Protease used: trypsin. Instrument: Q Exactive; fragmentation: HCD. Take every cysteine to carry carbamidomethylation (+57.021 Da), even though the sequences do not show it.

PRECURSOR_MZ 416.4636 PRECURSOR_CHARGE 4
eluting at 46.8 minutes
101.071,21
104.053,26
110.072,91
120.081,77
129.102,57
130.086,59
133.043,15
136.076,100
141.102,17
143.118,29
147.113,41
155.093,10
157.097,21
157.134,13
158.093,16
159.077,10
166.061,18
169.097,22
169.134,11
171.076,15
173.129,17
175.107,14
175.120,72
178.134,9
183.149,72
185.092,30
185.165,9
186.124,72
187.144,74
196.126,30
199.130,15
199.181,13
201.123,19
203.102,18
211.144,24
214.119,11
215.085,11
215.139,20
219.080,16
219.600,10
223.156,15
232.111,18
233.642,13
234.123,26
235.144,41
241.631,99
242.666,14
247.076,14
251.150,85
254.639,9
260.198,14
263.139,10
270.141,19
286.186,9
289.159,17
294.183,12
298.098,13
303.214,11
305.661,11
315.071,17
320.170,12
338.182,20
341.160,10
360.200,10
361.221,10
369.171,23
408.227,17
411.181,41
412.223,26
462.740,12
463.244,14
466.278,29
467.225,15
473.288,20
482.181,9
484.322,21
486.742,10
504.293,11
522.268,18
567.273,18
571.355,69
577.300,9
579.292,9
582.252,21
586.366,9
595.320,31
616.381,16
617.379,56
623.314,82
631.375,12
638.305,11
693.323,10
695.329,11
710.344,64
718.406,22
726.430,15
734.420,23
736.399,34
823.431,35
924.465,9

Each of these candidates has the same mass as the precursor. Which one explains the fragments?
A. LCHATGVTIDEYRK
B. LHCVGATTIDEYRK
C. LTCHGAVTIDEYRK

Choice B (LHCVGATTIDEYRK). Matching b and y ions: 11 for A, 14 for B and 11 for C.

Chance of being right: 99%
Peak assignments: imm(Y) 136.076, imm(H) 110.072, b2 251.150, y5 710.344, y1-NH3 130.086, y1-H2O 129.102, y1 147.113, b3 411.181, y6 823.431, y4 595.320, y3 466.278, y6^2 412.223, b5 567.273, y4-H2O^2 289.159, a2 223.156, imm(C(cam)) 133.043, y3^2 233.642, y7^2 462.740, y2 303.214, b6 638.305, y5-NH3 693.323, y2-NH3 286.186, y10^2 577.300